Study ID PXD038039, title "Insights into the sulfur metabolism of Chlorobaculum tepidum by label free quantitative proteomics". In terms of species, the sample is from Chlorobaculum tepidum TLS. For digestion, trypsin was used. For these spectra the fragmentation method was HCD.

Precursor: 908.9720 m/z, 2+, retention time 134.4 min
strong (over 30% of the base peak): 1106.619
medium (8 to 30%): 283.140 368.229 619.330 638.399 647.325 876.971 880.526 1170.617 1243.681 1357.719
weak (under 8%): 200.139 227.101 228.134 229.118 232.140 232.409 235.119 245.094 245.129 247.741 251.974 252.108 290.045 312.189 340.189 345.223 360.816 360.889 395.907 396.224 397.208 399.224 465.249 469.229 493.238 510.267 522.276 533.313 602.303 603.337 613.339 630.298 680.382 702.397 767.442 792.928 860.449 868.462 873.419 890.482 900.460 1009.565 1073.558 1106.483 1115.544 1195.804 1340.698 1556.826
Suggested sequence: PANINHPEIEPM(ox)IIGR 98%
Modified residues: oxidation on M12; Chemical formula: C79H129N23O24S; Calculated monoisotopic mass: 1815.9302 Da; Matched intensity: 77%; Backbone bonds with an ion: 10 of 15; Source protein: Phosphomethylpyrimidine synthase (thiC, Q8KCH9); Taxon: Chlorobaculum tepidum; Observed mass: 1815.929 Da; Cleavage: one end was not made by the enzyme; Order not fixed by the main ion series: A2-N3, I9-E10, P11-I13, G15-R16
Ions assigned: 232.140: y2 | 345.223: y3 | 702.397: y6 | 1073.558: y9 | 1170.617: y10 | 860.449: y15++ | 283.140: b3 | 396.224: b4 | 510.267: b5 | 647.325: b6 | 873.419: b8 | 1115.544: b10 | 638.399: y6-CH4SO | 767.442: y7-CH4SO | 880.526: y8-CH4SO | 1009.565: y9-CH4SO | 1106.619: y10-CH4SO | 1243.681: y11-CH4SO | 1357.719: y12-CH4SO | 493.238: b5-NH3 | 630.298: b6-NH3 | 368.229: a4 | 619.330: a6 | 876.971: precursor-CH4SO++ | 900.460: precursor-NH3++ | 340.189: int(PEI) | 469.229: int(PEIE)